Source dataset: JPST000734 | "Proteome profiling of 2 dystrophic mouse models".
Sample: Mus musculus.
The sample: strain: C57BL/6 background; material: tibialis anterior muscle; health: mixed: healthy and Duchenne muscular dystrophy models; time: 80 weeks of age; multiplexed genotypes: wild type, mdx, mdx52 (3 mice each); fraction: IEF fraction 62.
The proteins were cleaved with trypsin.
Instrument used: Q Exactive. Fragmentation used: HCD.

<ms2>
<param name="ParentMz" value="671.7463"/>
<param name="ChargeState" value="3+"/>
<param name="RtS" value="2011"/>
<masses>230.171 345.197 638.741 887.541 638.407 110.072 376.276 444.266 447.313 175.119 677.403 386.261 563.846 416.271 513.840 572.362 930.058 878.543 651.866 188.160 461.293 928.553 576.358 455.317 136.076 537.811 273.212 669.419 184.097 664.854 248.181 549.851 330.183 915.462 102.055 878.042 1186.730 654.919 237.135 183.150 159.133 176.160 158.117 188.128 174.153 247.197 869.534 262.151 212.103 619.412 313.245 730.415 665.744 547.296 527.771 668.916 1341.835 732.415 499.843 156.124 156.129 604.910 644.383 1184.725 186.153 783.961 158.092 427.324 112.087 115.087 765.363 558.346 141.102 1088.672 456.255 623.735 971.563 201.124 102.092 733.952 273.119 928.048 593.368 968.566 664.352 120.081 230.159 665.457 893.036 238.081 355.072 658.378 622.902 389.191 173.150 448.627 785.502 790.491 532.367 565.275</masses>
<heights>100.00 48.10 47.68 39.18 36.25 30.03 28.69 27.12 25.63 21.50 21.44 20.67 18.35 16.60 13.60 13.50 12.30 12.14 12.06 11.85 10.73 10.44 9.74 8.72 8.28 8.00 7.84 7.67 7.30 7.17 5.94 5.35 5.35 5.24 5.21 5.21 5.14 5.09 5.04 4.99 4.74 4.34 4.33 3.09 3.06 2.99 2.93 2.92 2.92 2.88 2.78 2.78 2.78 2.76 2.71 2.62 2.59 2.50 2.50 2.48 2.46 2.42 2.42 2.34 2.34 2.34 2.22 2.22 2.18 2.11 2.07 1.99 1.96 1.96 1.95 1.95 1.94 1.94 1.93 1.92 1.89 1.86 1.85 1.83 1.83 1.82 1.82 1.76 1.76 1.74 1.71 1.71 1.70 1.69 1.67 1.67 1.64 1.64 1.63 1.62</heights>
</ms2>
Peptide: (+229.16)-DVK(+100.02)PK(+229.16)PITEAK(+229.16) 50%
Precursor neutral mass: 2012.217 Da
Peak labels: 230.171 (intact tag) | 345.197 (b1) | 887.541 (y6) | 376.276 (y1) | 444.266 (b2) | 447.313 (y2) | 677.403 (y4) | 563.846 (b5^2) | 416.271 (a2) | 576.358 (y3) | 102.055 (immonium E) | 869.534 (y6-H2O) | 665.744 (precursor-H2O^3) | 668.916 (b7^2) | 644.383 (a3) | 783.961 (b9^2) | 558.346 (y3-H2O) | 665.457 (internal PK(+229.16)PI) | 622.902 (y7^2) | 790.491 (y5)